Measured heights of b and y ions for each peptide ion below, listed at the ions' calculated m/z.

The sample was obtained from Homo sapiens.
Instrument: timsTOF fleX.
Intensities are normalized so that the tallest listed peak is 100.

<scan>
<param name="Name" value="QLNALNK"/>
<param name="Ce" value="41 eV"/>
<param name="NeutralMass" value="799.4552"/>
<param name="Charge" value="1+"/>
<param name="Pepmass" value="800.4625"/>
<mzs>242.150 261.156 356.193 427.230 445.277 540.314 559.320 654.357 672.404</mzs>
<intensities>91 91 64 96 45 100 32 61 53</intensities>
<annotation>"b2" "y2" "b3" "b4" "y4" "b5" "y5" "b6" "y6"</annotation>
</scan>

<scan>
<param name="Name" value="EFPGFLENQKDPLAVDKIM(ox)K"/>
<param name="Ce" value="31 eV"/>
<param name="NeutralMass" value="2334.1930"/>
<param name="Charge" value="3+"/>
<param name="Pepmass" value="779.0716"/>
<mzs>407.232 515.802 535.327 650.354 749.423 758.414 820.460 822.935 879.477 933.544 953.011 1030.048 1030.597 1103.583</mzs>
<intensities>34 100 69 63 51 62 33 69 69 38 43 50 37 47</intensities>
<annotation>"y3" "y9^2" "y4" "y5" "y6" "y13^2" "y7" "y14^2" "y15^2" "y8" "y16^2" "y18^2" "y9" "y19^2"</annotation>
</scan>

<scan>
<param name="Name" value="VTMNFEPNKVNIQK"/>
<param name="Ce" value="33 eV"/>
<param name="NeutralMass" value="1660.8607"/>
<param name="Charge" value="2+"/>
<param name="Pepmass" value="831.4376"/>
<mzs>446.207 593.275 722.318 819.371 940.557 1069.600 1216.668</mzs>
<intensities>44 100 57 10 28 65 93</intensities>
<annotation>"b4" "b5" "b6" "b7" "y8" "y9" "y10"</annotation>
</scan>

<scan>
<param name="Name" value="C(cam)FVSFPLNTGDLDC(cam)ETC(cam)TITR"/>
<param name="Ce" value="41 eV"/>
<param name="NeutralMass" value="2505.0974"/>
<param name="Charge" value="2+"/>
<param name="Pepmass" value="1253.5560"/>
<mzs>389.251 407.175 490.298 641.275 1466.662</mzs>
<intensities>12 38 92 100 64</intensities>
<annotation>"y3" "b3" "y4" "b5" "b13"</annotation>
</scan>

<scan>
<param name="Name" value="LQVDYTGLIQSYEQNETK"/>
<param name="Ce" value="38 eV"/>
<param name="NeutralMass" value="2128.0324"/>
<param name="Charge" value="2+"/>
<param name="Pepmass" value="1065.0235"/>
<mzs>619.305 619.309 720.356 748.347 777.378 890.462 911.411 1126.501 1131.604 1409.691</mzs>
<intensities>40 100 26 49 79 77 53 58 55 24</intensities>
<annotation>"y5" "b5" "b6" "y6" "b7" "b8" "y7" "y9" "b10" "y12"</annotation>
</scan>

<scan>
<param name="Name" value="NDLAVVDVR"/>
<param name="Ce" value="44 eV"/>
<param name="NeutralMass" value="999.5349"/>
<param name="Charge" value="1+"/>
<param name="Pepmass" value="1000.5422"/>
<mzs>274.187 389.214 488.283 513.267 771.472</mzs>
<intensities>100 57 61 67 52</intensities>
<annotation>"y2" "y3" "y4" "b5" "y7"</annotation>
</scan>

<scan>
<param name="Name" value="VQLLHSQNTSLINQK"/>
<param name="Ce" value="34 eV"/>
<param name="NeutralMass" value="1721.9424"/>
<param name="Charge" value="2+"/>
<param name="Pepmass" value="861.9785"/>
<mzs>389.214 678.393 702.414 803.462 806.452 920.495 1045.564 1108.575 1269.655 1334.743</mzs>
<intensities>67 100 44 20 47 17 50 47 32 30</intensities>
<annotation>"y3" "b6" "y6" "y7" "b7" "b8" "y9" "b10" "y11" "b12"</annotation>
</scan>

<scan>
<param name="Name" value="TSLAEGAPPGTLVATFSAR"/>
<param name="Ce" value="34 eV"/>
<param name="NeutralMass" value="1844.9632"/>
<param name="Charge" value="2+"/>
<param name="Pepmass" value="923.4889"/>
<mzs>373.208 480.257 502.251 559.272 581.304 630.309 652.341 727.362 751.410 864.494 881.436 965.541 1119.616 1194.636 1216.668 1287.706 1344.727 1366.721</mzs>
<intensities>53 27 34 37 32 100 43 8 6 20 23 23 29 17 19 21 19 19</intensities>
<annotation>"b4" "y4" "b5" "b6" "y5" "b7" "y6" "b8" "y7" "y8" "b10" "y9" "y11" "b13" "y12" "y13" "y14" "b15"</annotation>
</scan>

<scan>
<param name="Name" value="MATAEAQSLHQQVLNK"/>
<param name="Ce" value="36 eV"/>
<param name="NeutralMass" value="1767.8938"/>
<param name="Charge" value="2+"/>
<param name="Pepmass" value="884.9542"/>
<mzs>261.156 375.170 504.212 729.425 866.484 1040.483 1395.669</mzs>
<intensities>56 30 91 14 33 100 21</intensities>
<annotation>"y2" "b4" "b5" "y6" "y7" "b10" "b13"</annotation>
</scan>

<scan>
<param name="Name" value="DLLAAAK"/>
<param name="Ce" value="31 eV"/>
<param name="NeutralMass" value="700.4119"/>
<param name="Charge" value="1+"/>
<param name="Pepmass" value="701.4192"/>
<mzs>229.118 342.202 360.224 473.308 555.314 586.392</mzs>
<intensities>56 53 13 100 23 52</intensities>
<annotation>"b2" "b3" "y4" "y5" "b6" "y6"</annotation>
</scan>

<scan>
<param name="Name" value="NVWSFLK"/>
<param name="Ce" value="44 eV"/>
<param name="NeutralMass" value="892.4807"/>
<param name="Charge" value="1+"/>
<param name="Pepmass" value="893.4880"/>
<mzs>400.198 407.265 487.230 494.297 634.298 680.377 747.382 779.445</mzs>
<intensities>18 72 37 100 39 77 36 59</intensities>
<annotation>"b3" "y3" "b4" "y4" "b5" "y5" "b6" "y6"</annotation>
</scan>